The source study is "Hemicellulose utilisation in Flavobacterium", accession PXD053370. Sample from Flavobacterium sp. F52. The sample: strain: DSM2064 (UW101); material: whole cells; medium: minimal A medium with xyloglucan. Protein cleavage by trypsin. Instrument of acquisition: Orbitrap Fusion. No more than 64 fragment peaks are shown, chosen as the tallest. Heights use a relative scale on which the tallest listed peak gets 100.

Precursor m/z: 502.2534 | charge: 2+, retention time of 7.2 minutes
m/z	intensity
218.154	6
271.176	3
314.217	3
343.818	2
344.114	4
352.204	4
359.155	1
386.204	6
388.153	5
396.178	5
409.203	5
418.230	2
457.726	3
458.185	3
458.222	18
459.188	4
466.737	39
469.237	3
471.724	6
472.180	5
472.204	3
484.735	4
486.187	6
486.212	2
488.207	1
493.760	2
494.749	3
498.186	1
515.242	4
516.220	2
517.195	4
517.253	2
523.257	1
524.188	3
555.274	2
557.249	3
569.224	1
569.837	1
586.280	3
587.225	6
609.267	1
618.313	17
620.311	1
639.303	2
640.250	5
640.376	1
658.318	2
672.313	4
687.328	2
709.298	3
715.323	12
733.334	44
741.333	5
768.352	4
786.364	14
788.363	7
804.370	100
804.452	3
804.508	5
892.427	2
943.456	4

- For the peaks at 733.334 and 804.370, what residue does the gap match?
  A gap of 71.036 fits alanine (A), residue mass 71.037.

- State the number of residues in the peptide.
  Residues: 10.

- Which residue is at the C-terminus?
  The residue is lysine (K).

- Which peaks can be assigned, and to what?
  218.15: y2
271.18: b3
386.20: b4
418.23: y4
457.73: y9-H2O++
458.22: y9-NH3++
466.74: y9++
586.28: b6
618.31: y6
639.30: b7-H2O
715.32: y7-H2O
733.33: y7
768.35: b8-H2O
786.36: b8
804.37: y8

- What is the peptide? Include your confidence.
  AKADAEAEAK
P(correct): 99%

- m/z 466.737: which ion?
  The m/z 466.737 peak is y9++, meaning the last 9 residues (KADAEAEAK), charge 2+.

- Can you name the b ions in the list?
  b3, b4, b6 and b8.

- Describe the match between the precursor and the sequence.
  The theoretical value, m/z 502.2564, yields a relative error of -5.9 ppm.